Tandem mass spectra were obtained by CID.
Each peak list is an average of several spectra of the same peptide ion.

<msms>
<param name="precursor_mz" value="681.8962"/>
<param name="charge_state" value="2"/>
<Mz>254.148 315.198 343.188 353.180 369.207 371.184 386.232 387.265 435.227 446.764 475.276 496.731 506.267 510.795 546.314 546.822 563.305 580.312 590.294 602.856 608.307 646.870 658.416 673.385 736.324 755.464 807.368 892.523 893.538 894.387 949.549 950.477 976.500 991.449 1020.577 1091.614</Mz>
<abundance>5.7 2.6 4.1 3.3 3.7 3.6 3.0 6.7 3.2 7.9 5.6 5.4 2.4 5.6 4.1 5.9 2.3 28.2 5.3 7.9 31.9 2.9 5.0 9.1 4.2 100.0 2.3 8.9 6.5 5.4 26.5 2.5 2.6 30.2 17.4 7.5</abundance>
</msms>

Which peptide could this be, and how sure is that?
ASLAAGHPTAVLVR
Chance of being right: 99%
Other candidates: none

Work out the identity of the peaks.
y7 = 755.464 | b7 = 608.307 | a7 = 580.312 | y9 = 949.549 | y10 = 1020.577 | y8 = 892.523 | y8++ = 446.764 | y12++ = 602.856 | y11 = 1091.614 | y3 = 387.265 | y8 M+1 = 893.538 | b3-H2O = 254.148 | y10++ = 510.795 | y9++ = 475.276 | b7-H2O = 590.294 | y6 = 658.416 | y11++ = 546.314 | b4 = 343.188 | int PTAV = 369.207 | b8++ = 353.180 | a4 = 315.198 | b11 = 976.500

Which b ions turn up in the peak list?
b4, b7, b8 and b11.

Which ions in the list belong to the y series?
y3, y6, y7, y8, y9, y10, y11 and y12.

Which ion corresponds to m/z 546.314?
m/z 546.314 is y11++: the last 11 residues (AAGHPTAVLVR), charge 2+.

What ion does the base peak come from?
m/z: 755.464 | Ion: y7 | Description: the last 7 residues (PTAVLVR), charge 1+